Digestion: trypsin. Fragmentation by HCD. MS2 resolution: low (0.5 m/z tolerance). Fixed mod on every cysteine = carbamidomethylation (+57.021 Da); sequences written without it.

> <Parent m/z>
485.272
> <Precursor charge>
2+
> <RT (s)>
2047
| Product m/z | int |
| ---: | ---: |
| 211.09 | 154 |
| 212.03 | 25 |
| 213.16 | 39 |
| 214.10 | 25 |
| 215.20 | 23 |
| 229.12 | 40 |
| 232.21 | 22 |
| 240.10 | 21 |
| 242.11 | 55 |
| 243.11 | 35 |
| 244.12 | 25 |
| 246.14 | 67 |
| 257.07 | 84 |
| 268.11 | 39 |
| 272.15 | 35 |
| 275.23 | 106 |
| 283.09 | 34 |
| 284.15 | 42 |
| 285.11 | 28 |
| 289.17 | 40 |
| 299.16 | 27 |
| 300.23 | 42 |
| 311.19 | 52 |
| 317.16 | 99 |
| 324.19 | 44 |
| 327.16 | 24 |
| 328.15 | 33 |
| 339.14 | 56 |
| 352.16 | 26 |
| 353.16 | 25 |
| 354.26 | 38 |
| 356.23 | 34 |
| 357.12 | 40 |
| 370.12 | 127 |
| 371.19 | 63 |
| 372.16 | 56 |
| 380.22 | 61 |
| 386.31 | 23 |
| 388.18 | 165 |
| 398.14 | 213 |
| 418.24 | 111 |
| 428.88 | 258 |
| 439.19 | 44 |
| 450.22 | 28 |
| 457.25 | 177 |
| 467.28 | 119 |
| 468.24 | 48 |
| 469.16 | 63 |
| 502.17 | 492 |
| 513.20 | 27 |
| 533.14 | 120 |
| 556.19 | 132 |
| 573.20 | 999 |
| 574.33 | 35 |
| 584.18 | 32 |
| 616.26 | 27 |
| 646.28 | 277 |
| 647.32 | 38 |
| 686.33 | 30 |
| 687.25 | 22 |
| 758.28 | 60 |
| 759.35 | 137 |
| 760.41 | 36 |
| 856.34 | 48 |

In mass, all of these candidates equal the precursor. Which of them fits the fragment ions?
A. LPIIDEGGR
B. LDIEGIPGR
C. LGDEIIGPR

A, sequence LPIIDEGGR.

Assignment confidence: 0.99
Fragment assignments: 211.09 [b2], 232.21 [y2], 289.17 [y3], 324.19 [b3], 418.24 [y4], 428.88 [y8²⁺], 533.14 [y5], 646.28 [y6], 647.32 [y6 iso1], 759.35 [y7], 760.41 [y7 iso1], 856.34 [y8]